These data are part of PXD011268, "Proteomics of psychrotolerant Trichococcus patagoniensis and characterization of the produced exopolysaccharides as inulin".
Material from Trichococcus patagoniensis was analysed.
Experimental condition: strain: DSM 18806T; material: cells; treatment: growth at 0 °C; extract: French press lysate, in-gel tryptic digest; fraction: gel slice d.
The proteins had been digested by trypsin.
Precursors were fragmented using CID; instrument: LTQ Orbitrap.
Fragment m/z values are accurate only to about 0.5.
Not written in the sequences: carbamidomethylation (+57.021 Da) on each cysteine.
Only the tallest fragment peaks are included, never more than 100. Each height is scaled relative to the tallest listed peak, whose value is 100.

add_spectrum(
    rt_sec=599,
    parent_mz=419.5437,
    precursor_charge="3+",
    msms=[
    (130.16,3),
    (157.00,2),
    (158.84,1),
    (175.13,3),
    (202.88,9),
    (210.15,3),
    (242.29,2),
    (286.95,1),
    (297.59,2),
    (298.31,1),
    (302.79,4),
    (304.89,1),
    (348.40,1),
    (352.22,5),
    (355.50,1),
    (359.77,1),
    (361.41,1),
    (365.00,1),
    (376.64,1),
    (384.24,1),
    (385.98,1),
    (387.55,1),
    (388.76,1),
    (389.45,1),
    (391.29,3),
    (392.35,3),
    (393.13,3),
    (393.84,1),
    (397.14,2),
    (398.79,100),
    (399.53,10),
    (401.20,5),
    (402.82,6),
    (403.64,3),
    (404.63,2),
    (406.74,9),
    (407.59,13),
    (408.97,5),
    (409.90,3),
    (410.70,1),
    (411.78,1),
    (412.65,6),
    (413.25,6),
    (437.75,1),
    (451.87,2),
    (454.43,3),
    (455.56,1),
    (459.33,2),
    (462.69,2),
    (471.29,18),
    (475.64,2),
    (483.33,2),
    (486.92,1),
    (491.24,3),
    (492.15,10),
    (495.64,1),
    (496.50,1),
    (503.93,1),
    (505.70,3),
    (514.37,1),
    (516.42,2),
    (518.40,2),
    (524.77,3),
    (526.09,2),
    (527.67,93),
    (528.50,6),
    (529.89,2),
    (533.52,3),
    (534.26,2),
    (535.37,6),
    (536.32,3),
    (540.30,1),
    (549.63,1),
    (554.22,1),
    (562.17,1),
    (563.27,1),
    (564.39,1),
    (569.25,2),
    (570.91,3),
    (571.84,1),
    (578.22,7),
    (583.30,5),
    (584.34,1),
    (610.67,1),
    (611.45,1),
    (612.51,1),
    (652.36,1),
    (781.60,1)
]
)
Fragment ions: [(483.33, "y4"), (391.29, "y7^2"), (471.29, "y8^2"), (527.67, "y9^2"), (202.88, "b2")]
Peptide candidates:
  TTICAVQHNGR (near certain, 99%)
Chemical formula: C50H85N19O17S
Monoisotopic mass: 1255.6092 Da
Error: +0.1 ppm
Bonds covered: 4 of 10
Measured neutral mass: 1255.609 Da
Order not shown by the fragments: A5-Q7, H8-R11